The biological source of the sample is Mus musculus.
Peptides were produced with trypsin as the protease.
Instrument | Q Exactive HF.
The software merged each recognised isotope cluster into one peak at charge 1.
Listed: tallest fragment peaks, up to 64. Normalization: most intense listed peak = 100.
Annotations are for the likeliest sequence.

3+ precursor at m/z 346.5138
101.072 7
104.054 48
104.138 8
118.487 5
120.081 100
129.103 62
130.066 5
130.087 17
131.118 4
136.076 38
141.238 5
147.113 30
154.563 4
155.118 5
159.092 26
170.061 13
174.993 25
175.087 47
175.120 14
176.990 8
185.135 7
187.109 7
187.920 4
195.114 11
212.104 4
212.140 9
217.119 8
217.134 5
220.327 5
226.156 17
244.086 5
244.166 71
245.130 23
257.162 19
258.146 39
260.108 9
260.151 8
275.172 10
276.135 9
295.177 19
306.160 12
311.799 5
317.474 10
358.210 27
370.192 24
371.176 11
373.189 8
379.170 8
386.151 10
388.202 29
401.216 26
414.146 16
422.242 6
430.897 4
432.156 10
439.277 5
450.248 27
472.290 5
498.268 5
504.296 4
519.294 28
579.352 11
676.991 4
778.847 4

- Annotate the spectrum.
  147.11	y1+ +K
275.17	y2+ +Q
422.24	y3+ +F
519.29	y4+ +P
260.15	y4++
388.20	b3+ +KMQ
129.10	y1-H2O+
130.09	y1-NH3+
257.16	y2-H2O+
258.15	y2-NH3+
370.19	b3-H2O+
371.18	b3-NH3+
373.19	internal PFQ
101.07	immonium Q
104.05	immonium M
120.08	immonium F

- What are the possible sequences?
  KMQMPFQK 99%

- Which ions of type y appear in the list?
  y1, y2, y3 and y4.

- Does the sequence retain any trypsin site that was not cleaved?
  1 found, after K1.

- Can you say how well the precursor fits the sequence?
  The calculated m/z is 346.5139, so the error is -0.2 ppm.

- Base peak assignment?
  The annotation at m/z 120.081 is immonium F, which stands for the immonium ion of phenylalanine.